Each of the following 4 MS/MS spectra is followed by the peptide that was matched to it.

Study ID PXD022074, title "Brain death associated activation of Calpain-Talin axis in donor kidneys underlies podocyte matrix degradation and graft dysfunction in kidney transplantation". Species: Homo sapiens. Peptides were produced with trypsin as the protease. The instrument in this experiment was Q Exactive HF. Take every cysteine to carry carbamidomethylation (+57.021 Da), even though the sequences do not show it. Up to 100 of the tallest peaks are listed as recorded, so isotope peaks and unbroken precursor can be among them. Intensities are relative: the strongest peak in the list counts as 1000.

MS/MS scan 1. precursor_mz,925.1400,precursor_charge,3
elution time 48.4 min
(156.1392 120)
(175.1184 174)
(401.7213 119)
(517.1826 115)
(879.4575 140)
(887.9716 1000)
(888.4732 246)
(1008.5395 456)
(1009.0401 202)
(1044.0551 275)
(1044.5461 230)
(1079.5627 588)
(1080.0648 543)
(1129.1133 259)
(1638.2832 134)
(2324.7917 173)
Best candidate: GTDNEVAALQPPVVQLHDSNPYPRR, 0.90
Explained peaks:
887.9716	y15^2
1079.5627	y19^2
1080.0648	y19^2 isotope
1008.5395	y17^2
1044.0551	y18^2
1129.1133	y20^2
888.4732	y15^2 isotope
1009.0401	y17^2 isotope
175.1184	y1
879.4575	y15-NH3^2
401.7213	y6^2
517.1826	b5

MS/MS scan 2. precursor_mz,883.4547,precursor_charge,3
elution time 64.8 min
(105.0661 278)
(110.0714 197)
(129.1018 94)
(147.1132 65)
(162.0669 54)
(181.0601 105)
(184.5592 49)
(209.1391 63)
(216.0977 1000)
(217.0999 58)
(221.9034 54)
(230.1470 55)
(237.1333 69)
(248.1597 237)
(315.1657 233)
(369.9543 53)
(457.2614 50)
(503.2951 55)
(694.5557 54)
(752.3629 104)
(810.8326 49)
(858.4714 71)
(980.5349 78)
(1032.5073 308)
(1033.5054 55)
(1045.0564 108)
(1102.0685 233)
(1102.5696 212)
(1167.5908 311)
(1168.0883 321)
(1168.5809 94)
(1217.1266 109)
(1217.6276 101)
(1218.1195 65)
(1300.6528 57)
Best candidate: SQVMDEATALQLREGLTSIEEVTK, 0.90
Explained peaks:
216.0977	b2
1168.0883	y21^2 isotope
1167.5908	y21^2
248.1597	y2
315.1657	b3
1102.0685	y20^2
1102.5696	y20^2 isotope
1217.1266	y22^2
1217.6276	y22^2 isotope
1168.5809	y21^2 2nd isotope
129.1018	y1-H2O
858.4714	y15^2
1218.1195	y22^2 2nd isotope
147.1132	y1
217.0999	b2 isotope
230.1470	y2-H2O

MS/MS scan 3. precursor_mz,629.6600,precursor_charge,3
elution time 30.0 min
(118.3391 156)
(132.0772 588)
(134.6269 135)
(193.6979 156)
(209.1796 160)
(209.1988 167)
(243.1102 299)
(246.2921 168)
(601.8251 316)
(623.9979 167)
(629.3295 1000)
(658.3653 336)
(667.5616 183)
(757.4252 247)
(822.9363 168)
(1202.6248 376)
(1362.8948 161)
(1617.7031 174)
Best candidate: NQNSQISTEKVNQLQR, 0.90
Explained peaks:
1202.6248	y10
658.3653	y5
601.8251	y10^2
243.1102	b2
757.4252	y6
822.9363	y14^2

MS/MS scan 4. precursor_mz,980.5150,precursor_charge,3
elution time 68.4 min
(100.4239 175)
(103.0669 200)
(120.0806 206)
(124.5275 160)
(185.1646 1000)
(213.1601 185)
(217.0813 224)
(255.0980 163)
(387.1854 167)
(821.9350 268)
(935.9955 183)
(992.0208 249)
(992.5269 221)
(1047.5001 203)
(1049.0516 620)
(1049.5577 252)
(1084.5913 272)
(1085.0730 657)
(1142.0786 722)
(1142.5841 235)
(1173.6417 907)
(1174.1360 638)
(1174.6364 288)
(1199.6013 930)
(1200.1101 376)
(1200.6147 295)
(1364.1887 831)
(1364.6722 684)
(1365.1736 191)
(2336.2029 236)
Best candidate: LVSELDDANLQVENVRDQALILMNAR, 0.90
Explained peaks:
185.1646	a2
1199.6013	y21^2
1364.1887	y24^2
1142.0786	y20^2
1049.0516	y18^2
1200.1101	y21^2 isotope
1200.6147	y21^2 2nd isotope
1084.5913	y19^2
821.9350	y14^2
1049.5577	y18^2 isotope
992.0208	y17^2
2336.2029	b21
1142.5841	y20^2 isotope
217.0813	int(SE)
992.5269	y17^2 isotope
213.1601	b2